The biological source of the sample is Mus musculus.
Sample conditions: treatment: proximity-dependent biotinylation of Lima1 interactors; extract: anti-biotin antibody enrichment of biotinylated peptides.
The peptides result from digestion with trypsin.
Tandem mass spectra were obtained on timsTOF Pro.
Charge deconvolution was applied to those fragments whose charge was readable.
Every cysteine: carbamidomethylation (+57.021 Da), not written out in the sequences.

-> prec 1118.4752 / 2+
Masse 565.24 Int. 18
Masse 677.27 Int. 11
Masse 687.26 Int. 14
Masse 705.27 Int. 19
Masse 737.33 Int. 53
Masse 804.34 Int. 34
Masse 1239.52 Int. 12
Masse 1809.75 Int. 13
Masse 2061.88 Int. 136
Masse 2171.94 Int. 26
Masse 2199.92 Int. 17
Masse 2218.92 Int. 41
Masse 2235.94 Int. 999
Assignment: SSPCCIVTSTYGWTANM[+15.9949]ER, 90%
Modifications: oxidation on M17 | Chemical formula: C92H142N26O33S3 | Theoretical neutral mass: 2234.9395 Da | Precursor error: -1.6 ppm | Explained intensity: 92% | From protein: Heat shock protein HSP 90-beta (Hsp90ab1, P11499) | Measured neutral mass: 2234.936 Da | Peptide ends: one end was not made by the enzyme
Annotation: y4 = 565.24, a6 = 677.27, b6-H2O = 687.26, b6 = 705.27, y6 = 737.33, b7 = 804.34, y17 = 2061.88, precursor = 2235.94